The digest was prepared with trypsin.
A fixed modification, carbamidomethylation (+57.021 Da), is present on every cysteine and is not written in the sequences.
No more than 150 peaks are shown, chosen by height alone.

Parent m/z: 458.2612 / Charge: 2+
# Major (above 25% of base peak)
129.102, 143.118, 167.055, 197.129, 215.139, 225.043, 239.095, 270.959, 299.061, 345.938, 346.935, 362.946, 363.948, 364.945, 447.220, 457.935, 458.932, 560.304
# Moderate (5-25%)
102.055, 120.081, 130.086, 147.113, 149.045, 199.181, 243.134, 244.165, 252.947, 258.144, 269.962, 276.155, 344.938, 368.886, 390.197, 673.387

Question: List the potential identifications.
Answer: ELLIGNEK (0.99)

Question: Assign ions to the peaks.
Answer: 102.06 a1, 129.10 y1-H2O, 130.09 y1-NH3, 147.11 y1, 215.14 a2, 243.13 b2, 258.14 y2-H2O, 276.16 y2, 390.20 y3, 447.22 y4, 560.30 y5, 673.39 y6

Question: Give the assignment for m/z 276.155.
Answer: That peak, m/z 276.155, is y2: the last 2 residues (EK), charge 1+.

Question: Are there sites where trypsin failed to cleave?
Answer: It has none.

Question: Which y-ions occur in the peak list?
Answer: y1, y2, y3, y4, y5 and y6.